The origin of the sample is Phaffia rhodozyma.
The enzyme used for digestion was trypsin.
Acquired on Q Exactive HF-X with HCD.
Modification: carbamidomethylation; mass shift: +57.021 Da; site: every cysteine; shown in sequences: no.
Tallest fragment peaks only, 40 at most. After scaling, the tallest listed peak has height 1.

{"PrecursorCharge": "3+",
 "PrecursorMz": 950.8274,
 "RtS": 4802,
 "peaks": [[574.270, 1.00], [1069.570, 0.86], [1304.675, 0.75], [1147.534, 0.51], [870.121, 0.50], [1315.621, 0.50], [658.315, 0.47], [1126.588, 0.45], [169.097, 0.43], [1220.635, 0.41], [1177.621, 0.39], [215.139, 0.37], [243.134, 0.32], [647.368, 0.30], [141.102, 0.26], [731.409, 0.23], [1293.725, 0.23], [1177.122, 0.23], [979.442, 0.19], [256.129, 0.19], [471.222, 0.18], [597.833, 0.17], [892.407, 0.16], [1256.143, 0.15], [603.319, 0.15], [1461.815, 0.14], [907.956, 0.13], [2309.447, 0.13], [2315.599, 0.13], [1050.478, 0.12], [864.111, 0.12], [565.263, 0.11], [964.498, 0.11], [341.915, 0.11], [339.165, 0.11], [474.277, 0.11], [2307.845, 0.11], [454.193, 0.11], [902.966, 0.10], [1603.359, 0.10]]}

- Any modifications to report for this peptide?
  Yes, namely a diglycine remnant of ubiquitin on K24.

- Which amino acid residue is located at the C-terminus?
  Arginine, symbol R.

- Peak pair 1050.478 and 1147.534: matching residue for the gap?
  It works out to 97.056, which fits proline (P) (residue mass 97.053).

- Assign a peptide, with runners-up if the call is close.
  1) LEPASTNPLLRPFVPAPASSSDEK(+114.04)GR (very high)

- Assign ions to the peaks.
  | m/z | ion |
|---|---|
| 141.102 | PA-CO internal |
| 169.097 | PA internal |
| 215.139 | a2 |
| 243.134 | b2 |
| 256.129 | PAS internal |
| 471.222 | PASTN internal |
| 474.277 | y3 |
| 565.263 | y10-H2O++ |
| 574.270 | y10++ |
| 603.319 | y4 |
| 658.315 | y12++ |
| 870.121 | y24+++ |
| 892.407 | y7 |
| 907.956 | y16++ |
| 964.498 | y17++ |
| 979.442 | y8 |
| 1050.478 | y9 |
| 1069.570 | y19++ |
| 1126.588 | y20++ |
| 1147.534 | y10 |
| 1177.122 | y21++ |
| 1177.621 | y21++ iso1 |
| 1220.635 | y22++ |
| 1256.143 | y23++ |
| 1304.675 | y24++ |
| 1315.621 | y12 |